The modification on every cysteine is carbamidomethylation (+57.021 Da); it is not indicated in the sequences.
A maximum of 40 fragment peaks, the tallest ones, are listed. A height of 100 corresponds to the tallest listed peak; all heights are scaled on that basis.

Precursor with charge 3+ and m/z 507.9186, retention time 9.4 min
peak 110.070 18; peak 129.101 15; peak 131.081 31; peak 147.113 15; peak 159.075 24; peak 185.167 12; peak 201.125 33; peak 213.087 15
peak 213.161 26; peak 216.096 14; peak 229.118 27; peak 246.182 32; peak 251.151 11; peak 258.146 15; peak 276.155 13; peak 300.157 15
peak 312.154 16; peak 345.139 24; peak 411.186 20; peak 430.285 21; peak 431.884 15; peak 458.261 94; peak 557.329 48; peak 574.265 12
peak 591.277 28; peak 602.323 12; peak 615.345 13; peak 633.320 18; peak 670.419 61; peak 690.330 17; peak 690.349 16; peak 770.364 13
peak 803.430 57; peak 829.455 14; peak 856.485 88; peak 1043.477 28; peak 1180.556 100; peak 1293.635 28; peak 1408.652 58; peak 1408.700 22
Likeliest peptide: IDIHCLHEEVEK [high, 99%]
Modified residues: only the fixed ones
Formula: C65H104N18O22S
Calculated mass: 1520.7293 Da
Intensity explained: 35%
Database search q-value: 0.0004
Protein match: SHSP domain-containing protein (A0A0K0DVE0)
Residues: 54-65
Protein's organism: Strongyloides stercoralis
Neutral mass: 1520.734 Da
Stretches of unproven order: C5-L6
Annotation: y1+ 147.113, y2+ 276.155, y5+ 633.320, y6+ 770.364, y8+ 1043.477, y9+ 1180.556, y10+ 1293.635, y11+ 1408.652, b2+ 229.118, b9++ 574.265, y1-H2O+ 129.101, y2-H2O+ 258.146, a2+ 201.125, H immonium 110.070

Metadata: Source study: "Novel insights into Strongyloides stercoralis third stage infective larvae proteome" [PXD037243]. Taxon: Strongyloides stercoralis. 10,000 iL3 lysed in RapiGest/TEAB with sonication; reduced (TCEP), alkylated (iodoacetamide), trypsin-digested, C18 cleanup. Micro-LC (Halo C18) and nano-LC (PepMap C18) with TripleTOF 5600+ DDA; searched with ProteinPilot/Mascot against S. stercoralis UniProt. Sample details: material: infective third-stage larvae (iL3); time: 3 days agar plate culture; extract: RapiGest SF in TEAB lysate, tryptic digest. enzyme=trypsin. Spectra were acquired on TripleTOF 5600.